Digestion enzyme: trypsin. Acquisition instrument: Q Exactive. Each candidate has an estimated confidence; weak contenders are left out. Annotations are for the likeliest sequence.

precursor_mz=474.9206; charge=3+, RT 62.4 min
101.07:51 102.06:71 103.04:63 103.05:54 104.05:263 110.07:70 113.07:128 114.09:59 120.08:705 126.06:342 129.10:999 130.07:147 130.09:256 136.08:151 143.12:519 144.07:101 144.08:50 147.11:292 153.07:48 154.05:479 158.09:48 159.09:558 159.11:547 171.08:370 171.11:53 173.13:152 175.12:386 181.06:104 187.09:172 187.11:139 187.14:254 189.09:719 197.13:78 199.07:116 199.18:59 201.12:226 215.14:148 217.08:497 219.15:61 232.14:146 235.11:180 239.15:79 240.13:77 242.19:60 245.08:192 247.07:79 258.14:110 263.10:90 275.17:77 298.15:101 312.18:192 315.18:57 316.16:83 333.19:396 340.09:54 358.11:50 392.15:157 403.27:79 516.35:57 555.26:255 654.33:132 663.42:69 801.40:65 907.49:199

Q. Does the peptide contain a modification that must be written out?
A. None to report.

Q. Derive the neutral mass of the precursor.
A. 1421.740 Da, calculated as (m/z − 1.00728) × 3.

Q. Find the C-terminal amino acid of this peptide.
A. Lysine, K.

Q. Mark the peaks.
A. 147.11 -> y1 | 275.17 -> y2 | 403.27 -> y3 | 516.35 -> y4 | 663.42 -> y5 | 907.49 -> y7 | 217.08 -> b2 | 129.10 -> y1-H2O | 130.09 -> y1-NH3 | 258.14 -> y2-NH3 | 199.07 -> b2-H2O | 189.09 -> a2 | 392.15 -> internal DEF | 101.07 -> immonium Q | 102.06 -> immonium E | 120.08 -> immonium F

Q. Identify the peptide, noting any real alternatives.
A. SELSVDEFLKQK
Match probability: 99%